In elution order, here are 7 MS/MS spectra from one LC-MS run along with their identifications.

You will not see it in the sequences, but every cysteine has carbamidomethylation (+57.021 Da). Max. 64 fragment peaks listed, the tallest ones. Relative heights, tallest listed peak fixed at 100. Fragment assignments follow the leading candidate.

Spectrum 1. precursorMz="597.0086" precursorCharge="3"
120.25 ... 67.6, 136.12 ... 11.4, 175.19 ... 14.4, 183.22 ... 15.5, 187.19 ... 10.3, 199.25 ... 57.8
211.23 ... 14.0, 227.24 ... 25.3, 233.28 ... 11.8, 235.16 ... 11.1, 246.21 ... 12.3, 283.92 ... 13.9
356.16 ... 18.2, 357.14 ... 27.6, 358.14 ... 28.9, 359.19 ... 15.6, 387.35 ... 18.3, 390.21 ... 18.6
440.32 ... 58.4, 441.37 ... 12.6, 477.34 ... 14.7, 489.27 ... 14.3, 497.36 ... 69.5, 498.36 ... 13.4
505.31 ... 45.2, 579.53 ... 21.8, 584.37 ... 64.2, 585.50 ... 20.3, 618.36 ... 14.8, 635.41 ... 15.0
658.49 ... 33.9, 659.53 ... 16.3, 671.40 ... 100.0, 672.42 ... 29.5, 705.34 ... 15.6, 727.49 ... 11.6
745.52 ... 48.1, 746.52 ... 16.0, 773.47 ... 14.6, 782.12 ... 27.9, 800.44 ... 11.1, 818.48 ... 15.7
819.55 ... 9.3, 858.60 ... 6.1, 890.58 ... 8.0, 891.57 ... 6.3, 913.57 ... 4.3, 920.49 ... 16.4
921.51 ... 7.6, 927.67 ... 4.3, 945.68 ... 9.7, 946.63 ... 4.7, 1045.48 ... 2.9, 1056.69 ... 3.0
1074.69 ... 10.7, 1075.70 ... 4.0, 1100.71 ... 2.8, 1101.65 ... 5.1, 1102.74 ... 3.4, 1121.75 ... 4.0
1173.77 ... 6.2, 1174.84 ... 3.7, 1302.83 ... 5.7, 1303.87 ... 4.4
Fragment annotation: Y immonium at 136.12; y1 at 175.19; a2 at 199.25; b2 at 227.24; y3 at 387.35; y5-NH3 at 584.37; y5-NH3 isotope at 585.50; y6 at 658.49; y6 isotope at 659.53; y7-H2O at 727.49; y7 at 745.52; y7 isotope at 746.52; y14(2+) at 782.12; y8 at 858.60; b8-H2O at 913.57; y9-H2O at 927.67; y9 at 945.68; y9 isotope at 946.63; y10-H2O at 1056.69; y10 at 1074.69; y10 isotope at 1075.70; y11 at 1173.77; y11 isotope at 1174.84; y12 at 1302.83; y12 isotope at 1303.87
Sequence: LIPYEVESLSGTLVLR (near certain)
Mods: none
Calculated monoisotopic mass: 1788.0033 Da
Cleavages seen: 10 of 15

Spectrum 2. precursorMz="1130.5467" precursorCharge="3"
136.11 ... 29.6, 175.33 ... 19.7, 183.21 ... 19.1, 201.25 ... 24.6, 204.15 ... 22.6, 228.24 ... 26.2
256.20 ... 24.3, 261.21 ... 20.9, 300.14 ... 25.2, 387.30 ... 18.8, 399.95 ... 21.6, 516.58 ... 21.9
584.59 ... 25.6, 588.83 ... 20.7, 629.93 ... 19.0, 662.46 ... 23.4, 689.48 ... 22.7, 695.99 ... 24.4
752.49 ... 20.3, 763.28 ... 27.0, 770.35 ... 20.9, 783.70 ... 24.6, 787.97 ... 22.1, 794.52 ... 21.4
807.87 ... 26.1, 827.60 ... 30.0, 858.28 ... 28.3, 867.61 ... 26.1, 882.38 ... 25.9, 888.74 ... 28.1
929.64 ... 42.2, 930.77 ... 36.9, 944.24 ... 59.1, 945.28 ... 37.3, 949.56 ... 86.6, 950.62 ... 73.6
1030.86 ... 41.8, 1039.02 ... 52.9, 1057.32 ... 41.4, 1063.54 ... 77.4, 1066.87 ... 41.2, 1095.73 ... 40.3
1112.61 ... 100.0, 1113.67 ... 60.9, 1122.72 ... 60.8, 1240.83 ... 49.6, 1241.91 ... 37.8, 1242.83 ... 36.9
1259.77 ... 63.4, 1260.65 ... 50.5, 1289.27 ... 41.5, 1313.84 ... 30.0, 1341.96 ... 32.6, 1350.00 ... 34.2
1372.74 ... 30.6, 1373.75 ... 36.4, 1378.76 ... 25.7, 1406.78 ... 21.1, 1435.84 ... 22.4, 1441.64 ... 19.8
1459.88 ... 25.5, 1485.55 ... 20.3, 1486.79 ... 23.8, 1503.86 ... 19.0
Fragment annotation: Y immonium at 136.11; y1 at 175.33; a3 at 228.24; b3 at 256.20; y6 at 662.46; b15(2+) at 695.99; b8-H2O or b16(2+) at 752.49; b8 at 770.35; b9 at 827.60; b19-H2O(2+) at 858.28; y18(2+) at 944.24; y9 at 949.56; b23-H2O(2+) at 1057.32; y10 at 1112.61; y10 isotope at 1113.67; b26-H2O(2+) at 1240.83; y11 at 1259.77; y11 isotope at 1260.65; y12 at 1372.74; b15-NH3 at 1373.75; b16-NH3 at 1486.79; b16 at 1503.86
Sequence: AALNAVDDGHAGLQGLGGDATLLFYGTEEATEGR (very likely)
Mods: none
Calculated monoisotopic mass: 3388.6171 Da
Cleavages seen: 11 of 33

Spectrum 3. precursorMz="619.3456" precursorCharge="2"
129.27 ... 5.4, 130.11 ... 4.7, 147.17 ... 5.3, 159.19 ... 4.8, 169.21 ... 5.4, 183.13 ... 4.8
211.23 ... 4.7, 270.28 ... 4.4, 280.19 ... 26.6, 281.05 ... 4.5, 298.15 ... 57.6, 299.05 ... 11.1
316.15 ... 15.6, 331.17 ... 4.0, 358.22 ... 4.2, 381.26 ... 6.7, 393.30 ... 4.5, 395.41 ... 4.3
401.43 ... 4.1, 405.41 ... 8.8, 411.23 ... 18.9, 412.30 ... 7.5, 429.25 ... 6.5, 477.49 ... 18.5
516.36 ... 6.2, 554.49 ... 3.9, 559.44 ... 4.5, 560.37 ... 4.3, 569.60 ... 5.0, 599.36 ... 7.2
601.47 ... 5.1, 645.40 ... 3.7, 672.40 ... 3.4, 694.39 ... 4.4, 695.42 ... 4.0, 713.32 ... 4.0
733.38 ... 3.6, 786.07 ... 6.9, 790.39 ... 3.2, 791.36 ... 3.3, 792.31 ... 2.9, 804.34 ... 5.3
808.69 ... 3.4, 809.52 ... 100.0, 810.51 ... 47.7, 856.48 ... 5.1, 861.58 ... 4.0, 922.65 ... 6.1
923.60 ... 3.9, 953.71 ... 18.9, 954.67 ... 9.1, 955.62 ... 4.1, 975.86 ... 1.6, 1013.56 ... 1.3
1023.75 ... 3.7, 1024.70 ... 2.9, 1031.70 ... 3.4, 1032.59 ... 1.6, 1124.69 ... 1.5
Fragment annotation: y1 at 147.17; b3-H2O at 298.15; b3 at 316.15; y3 at 381.26; y7(2+) at 405.41; b4-H2O at 411.23; b4 at 429.25; y5 at 599.36; y6-H2O at 694.39; y7 at 809.52; y7 isotope at 810.51; y8 at 922.65; y8 isotope at 923.60; y9 at 1023.75; y9 isotope at 1024.70; y10 at 1124.69
Sequence: [Acetyl]-ATTIPLFASFK (near certain)
Mods: acetylation on the N-terminus
Calculated monoisotopic mass: 1236.6754 Da
Cleavages seen: 7 of 10

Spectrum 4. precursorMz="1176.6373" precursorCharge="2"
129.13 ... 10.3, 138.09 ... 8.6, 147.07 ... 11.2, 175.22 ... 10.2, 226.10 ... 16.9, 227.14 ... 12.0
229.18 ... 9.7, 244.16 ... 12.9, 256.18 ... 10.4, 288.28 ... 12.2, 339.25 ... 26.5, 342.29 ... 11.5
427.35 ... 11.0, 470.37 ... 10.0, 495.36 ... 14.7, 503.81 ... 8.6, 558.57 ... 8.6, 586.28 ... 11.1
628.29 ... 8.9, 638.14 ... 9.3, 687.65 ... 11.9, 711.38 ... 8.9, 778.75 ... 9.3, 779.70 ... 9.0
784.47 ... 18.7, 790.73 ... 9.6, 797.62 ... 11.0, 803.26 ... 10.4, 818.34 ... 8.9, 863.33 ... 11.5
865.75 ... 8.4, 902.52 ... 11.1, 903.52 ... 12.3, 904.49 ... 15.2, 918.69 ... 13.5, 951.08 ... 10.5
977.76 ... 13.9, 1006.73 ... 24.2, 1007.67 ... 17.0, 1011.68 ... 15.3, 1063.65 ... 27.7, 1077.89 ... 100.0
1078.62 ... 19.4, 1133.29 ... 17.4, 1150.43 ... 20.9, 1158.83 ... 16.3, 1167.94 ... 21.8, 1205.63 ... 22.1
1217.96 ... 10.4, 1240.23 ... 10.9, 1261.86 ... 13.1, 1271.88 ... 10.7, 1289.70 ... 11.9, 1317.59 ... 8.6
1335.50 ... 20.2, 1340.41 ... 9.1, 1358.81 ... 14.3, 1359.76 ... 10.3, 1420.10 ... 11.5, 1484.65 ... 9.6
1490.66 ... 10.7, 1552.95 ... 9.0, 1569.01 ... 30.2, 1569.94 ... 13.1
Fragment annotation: y1-H2O at 129.13; y4 at 470.37; b7 at 784.47; y8 at 1011.68; b10-H2O at 1063.65; y18(2+) at 1077.89; y9 at 1158.83; parent-H2O(2+) at 1167.94; y10 at 1271.88; y11 at 1358.81; y11 isotope at 1359.76; y13 at 1569.01; y13 isotope at 1569.94
Sequence: VVPQISCPISLFTYYNPILK (very likely)
Mods: only the fixed ones
Calculated monoisotopic mass: 2351.2599 Da
Cleavages seen: 7 of 19

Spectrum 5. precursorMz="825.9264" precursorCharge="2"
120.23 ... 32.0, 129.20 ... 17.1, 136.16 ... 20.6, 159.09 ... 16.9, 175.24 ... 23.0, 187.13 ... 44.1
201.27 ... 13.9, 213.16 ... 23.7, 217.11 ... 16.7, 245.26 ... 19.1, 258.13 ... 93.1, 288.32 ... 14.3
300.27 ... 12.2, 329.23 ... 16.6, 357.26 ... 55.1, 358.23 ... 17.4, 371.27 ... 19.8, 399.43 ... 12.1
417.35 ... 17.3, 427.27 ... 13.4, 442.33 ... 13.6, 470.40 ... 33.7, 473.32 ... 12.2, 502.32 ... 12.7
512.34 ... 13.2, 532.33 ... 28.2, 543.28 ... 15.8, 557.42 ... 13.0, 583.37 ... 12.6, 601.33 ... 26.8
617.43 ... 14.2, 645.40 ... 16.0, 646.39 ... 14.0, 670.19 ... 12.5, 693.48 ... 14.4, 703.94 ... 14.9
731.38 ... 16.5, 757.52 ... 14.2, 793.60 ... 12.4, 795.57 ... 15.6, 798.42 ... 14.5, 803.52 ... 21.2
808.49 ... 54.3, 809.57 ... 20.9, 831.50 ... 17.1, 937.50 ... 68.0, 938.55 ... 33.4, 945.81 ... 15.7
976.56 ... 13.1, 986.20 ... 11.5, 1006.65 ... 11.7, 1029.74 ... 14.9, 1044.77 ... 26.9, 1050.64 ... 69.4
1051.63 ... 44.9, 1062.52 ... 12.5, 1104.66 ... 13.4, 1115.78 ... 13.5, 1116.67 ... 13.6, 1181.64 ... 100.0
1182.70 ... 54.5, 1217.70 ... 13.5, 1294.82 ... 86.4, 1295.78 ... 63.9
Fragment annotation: Y immonium at 136.16; a2 at 159.09; y1 at 175.24; b2 at 187.13; b3 at 258.13; y2 at 288.32; a4 at 329.23; b4 at 357.26; b4 isotope at 358.23; y3 at 417.35; a5 at 442.33; b5 at 470.40; y4 at 532.33; b6-H2O at 583.37; b6 at 601.33; y5 at 645.40; y6 at 808.49; y6 isotope at 809.57; y7 at 937.50; y7 isotope at 938.55; b9 at 1006.65; y8 at 1050.64; y8 isotope at 1051.63; y9 at 1181.64; y9 isotope at 1182.70; y10 at 1294.82; y10 isotope at 1295.78
Sequence: DAAVLMIEYIDEIR (near certain)
Mods: none
Calculated monoisotopic mass: 1649.8335 Da
Cleavages seen: 12 of 13

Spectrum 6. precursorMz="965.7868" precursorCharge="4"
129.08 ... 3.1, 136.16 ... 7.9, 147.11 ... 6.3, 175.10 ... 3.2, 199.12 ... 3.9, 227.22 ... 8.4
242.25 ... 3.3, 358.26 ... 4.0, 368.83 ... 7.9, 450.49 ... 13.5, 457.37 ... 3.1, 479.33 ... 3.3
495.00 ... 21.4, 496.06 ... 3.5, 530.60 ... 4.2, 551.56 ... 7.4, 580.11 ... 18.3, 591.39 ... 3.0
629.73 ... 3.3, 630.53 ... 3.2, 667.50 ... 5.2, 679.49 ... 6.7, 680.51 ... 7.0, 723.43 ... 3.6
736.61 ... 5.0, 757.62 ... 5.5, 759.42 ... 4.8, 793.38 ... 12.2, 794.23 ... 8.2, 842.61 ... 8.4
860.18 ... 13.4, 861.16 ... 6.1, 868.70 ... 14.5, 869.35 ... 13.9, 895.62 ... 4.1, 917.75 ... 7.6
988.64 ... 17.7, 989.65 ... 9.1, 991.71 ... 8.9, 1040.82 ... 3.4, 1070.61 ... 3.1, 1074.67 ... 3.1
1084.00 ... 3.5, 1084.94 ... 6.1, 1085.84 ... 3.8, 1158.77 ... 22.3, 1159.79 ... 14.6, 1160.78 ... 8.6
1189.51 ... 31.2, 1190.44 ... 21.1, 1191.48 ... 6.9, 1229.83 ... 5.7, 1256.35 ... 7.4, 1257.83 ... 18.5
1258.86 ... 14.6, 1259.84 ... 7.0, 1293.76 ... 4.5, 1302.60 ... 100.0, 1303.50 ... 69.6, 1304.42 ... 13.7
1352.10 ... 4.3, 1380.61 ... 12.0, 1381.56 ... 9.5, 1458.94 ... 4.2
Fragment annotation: Y immonium at 136.16; y1 at 147.11; y2-H2O at 242.25; b8-H2O(2+) at 450.49; b9(2+) at 495.00; b11(2+) at 580.11; b6 at 667.50; b7-H2O at 736.61; y21(3+) at 793.38; y7 at 842.61; b9 at 988.64; b9 isotope at 989.65; y18(2+) at 1040.82; b11 at 1158.77; b11 isotope at 1159.79; y21(2+) at 1189.51; b12 at 1257.83; b12 isotope at 1258.86; y23(2+) at 1302.60; y24(2+) at 1352.10; y25(2+) at 1380.61
Sequence: RALVQVSYAIGVPEPLSVFVDTYETGLIPDKEILK (very likely)
Mods: none
Calculated monoisotopic mass: 3859.1023 Da
Cleavages seen: 9 of 34

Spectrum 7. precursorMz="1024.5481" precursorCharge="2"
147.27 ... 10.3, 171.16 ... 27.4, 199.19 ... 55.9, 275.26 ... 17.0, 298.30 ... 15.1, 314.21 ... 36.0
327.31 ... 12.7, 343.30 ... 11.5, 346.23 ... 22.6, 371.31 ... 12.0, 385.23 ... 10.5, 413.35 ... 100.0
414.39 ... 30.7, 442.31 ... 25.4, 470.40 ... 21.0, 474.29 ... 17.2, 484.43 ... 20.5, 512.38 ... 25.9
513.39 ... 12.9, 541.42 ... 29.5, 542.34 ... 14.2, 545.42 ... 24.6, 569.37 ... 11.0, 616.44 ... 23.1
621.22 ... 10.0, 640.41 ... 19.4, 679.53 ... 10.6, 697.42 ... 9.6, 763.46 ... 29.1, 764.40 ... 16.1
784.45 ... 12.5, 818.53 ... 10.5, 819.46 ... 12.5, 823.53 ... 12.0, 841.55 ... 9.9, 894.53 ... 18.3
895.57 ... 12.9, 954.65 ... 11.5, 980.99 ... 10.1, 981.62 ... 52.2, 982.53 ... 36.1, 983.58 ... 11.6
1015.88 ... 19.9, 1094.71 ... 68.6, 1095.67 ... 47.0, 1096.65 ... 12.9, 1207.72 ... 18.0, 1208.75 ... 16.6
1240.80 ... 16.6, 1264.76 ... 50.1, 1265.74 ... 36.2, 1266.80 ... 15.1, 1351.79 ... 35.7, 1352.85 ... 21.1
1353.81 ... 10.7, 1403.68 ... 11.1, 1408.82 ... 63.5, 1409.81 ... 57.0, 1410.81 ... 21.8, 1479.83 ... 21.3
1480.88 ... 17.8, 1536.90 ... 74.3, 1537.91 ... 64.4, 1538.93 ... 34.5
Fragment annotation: y1 at 147.27; a2 at 171.16; b2 at 199.19; y3 at 275.26; b3 at 298.30; y4 at 346.23; a4 at 385.23; b4 at 413.35; b4 isotope at 414.39; y5 at 474.29; a5 at 484.43; b5 at 512.38; a6 at 541.42; y6 at 545.42; b6 at 569.37; y7 at 616.44; b7 at 640.41; b8-H2O at 679.53; b8 at 697.42; y8 at 763.46; y8 isotope at 764.40; b9 at 784.45; y18(2+) at 818.53; b10-H2O at 823.53; b10 at 841.55; y9 at 894.53; y9 isotope at 895.57; b11 at 954.65; y10 at 981.62; y10 isotope at 982.53; parent-H2O(2+) at 1015.88; y11 at 1094.71; y11 isotope at 1095.67; y12 at 1207.72; y12 isotope at 1208.75; y13 at 1264.76; y13 isotope at 1265.74; y14 at 1351.79; y14 isotope at 1352.85; y15 at 1408.82; y15 isotope at 1409.81; y16 at 1479.83; y16 isotope at 1480.88; y17 at 1536.90; y17 isotope at 1537.91
Sequence: VVVDVGAGSGILSMFAAQAGAK (near certain)
Mods: none
Calculated monoisotopic mass: 2047.0772 Da
Cleavages seen: 19 of 21

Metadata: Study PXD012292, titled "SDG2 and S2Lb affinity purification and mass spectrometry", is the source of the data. Sample species: Arabidopsis thaliana. Affinity purification-mass spectrometry was used to identify proteins interacting with the Arabidopsis histone H3K4 methyltransferase SDG2 and the COMPASS-like subunit S2Lb. Immunoprecipitates from myc-SDG2 and S2Lb-GFP expressing seedlings were compared with wild-type seedling controls across biological replicates. Sample conditions: material: seedlings; time: 10 days old. Proteins were digested with trypsin. The mass spectrometer was Orbitrap Fusion. MS2 resolution: low (0.5 m/z tolerance).